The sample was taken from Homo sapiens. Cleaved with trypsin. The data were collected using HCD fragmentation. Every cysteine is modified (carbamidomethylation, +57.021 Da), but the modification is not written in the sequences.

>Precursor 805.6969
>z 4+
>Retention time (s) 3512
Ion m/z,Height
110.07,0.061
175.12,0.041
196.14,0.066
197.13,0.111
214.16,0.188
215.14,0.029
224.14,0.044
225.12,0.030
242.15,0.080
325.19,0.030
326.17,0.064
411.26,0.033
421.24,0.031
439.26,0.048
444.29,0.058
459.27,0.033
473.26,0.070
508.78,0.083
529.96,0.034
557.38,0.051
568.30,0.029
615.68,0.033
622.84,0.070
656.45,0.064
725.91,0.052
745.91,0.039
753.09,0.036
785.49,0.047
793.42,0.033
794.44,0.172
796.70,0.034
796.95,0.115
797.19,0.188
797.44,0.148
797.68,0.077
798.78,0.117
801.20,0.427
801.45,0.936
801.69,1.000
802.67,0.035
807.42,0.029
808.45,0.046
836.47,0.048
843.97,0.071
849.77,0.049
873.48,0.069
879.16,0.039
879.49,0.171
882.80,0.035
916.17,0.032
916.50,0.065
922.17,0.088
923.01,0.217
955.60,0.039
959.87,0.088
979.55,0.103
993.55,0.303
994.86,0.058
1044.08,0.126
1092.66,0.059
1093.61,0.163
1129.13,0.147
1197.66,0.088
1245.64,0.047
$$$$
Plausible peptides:
#1 QLTLEQLHAVEISAVHSRDHGLEVLGLVR 0.99
Formula: C141H235N43O43; Monoisotopic mass: 3218.7524 Da; Matched intensity: 83%; Protein: Tudor-interacting repair regulator protein (NUDT16L1, Q9BRJ7); Location: 116-144; Species: Homo sapiens
Assigned peaks:
175.12 → y1
444.29 → y4
557.38 → y5
656.45 → y6
785.49 → y7
955.60 → y9
1092.66 → y10
725.91 → y13^2+
794.44 → y14^2+
529.96 → y14^3+
843.97 → y15^2+
879.49 → y16^2+
923.01 → y17^2+
615.68 → y17^3+
979.55 → y18^2+
1044.08 → y19^2+
1093.61 → y20^2+
1129.13 → y21^2+
753.09 → y21^3+
1197.66 → y22^2+
798.78 → y22^3+
836.47 → y23^3+
879.16 → y24^3+
922.17 → y25^3+
959.87 → y26^3+
993.55 → y27^3+
242.15 → b2
224.14 → b2-H2O
225.12 → b2-NH3
325.19 → b3-H2O
326.17 → b3-NH3
439.26 → b4-NH3
568.30 → b5-NH3
808.45 → b7-H2O
473.26 → b8-H2O^2+
508.78 → b9-H2O^2+
1245.64 → b11-NH3
622.84 → b11-H2O^2+
214.16 → a2
801.20 → p-H2O^4+
801.45 → p-NH3^4+
197.13 → internal LT-H2O
215.14 → internal LT
110.07 → Imm-H
801.69 → p-NH3^4+ 13C